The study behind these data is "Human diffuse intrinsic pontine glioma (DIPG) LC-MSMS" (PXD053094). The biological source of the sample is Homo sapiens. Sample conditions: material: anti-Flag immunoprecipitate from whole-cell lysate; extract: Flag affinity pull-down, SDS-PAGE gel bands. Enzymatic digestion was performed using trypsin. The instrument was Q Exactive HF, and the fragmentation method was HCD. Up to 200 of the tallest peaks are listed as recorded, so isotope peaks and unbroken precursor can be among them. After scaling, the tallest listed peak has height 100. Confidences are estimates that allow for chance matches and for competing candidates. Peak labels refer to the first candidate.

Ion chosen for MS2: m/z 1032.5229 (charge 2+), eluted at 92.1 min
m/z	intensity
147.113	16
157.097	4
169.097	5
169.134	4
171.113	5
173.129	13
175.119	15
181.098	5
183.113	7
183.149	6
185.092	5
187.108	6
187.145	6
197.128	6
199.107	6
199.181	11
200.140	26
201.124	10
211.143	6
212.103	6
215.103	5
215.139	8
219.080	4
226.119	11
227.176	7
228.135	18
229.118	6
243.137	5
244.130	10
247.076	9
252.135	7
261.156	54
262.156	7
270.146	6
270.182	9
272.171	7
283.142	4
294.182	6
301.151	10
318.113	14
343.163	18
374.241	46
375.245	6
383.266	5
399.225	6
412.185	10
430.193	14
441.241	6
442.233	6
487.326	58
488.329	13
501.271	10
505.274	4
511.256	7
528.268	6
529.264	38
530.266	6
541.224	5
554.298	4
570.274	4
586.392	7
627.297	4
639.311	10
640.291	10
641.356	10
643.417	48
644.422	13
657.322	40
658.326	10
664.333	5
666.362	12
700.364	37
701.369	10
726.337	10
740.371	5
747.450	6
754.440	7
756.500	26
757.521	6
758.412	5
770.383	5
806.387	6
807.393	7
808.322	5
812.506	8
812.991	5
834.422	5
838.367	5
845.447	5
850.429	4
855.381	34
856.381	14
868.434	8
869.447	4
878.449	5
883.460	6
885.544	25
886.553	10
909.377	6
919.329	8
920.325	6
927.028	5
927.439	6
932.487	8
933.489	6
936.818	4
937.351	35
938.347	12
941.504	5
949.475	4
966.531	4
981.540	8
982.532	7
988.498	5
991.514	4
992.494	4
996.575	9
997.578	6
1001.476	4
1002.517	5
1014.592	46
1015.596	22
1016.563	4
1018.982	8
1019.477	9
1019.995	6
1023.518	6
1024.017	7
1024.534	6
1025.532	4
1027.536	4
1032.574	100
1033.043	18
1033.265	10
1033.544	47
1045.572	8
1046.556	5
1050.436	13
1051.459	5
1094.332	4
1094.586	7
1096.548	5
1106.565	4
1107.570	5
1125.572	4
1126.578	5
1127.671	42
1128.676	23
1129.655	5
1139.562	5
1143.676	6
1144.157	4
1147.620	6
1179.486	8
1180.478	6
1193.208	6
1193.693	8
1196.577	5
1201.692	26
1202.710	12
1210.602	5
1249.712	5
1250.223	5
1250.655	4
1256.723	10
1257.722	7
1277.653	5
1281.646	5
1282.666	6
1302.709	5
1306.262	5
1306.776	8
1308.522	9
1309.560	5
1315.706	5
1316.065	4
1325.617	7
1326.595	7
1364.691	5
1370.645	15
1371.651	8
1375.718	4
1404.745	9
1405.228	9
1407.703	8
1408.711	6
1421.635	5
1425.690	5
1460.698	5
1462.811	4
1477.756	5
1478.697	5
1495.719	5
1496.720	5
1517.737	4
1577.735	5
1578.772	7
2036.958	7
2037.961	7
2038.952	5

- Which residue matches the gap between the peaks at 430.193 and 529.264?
  The step is 99.071; valine (V) has residue mass 99.068 and matches it.

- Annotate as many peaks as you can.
  y1 +K = 147.113; y2 +N = 261.156; y3 +I = 374.241; y4 +I = 487.326; y5 +V = 586.392; y6 +G = 643.417; y7 +L = 756.500; y8 +E = 885.544; y9 +E = 1014.592; y10 +I = 1127.671; y11 +E = 1256.723; y12 +C(+47.98) = 1407.703; b3 +KGD = 301.151; b4 +E = 430.193; b5 +V = 529.264; b6 +Q = 657.322; b7 +C(+47.98) = 808.322; b8 +E = 937.351; b9 +I = 1050.436; b10 +E = 1179.486; b11 +E = 1308.522; y2-NH3 = 244.130; y9-H2O = 996.575; b2-NH3 = 169.097; b3-H2O = 283.142; b4-H2O = 412.185; b5-H2O = 511.256; b6-H2O = 639.311; b6-NH3 = 640.291; a5 = 501.271; prec-H2O(2+) = 1023.518; int GV = 157.097; int LG = 171.113; int II-CO = 199.181; int VQ-CO = 200.140; int EV-CO = 201.124; int II = 227.176; int VQ = 228.135; int EV = 229.118; int LGV = 270.182; int LGVI = 383.266; int ELGV = 399.225; y3 iso1 = 375.245; y4 iso1 = 488.329; b5 iso1 = 530.266; y6 iso1 = 644.422; b6 iso1 = 658.326; y8 iso1 = 886.553; b8 iso1 = 938.347; y9-H2O iso1 = 997.578; y9 iso1 = 1015.596; prec-H2O(2+) iso1 = 1024.017; y10 iso1 = 1128.676; y11 iso1 = 1257.722; y12 iso1 = 1408.711

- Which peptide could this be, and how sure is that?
  KGDEVQC(+47.98)EIEELGVIINK, very likely

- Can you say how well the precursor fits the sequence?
  Calculated m/z 1032.5119 implies an error of +10.7 ppm.

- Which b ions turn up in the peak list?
  b3, b4, b5, b6, b7, b8, b9, b10 and b11.

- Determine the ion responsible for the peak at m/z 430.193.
  At m/z 430.193 the ion is b4, which denotes the first 4 residues (KGDE), charge 1+.

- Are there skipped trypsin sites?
  1 altogether: after K1.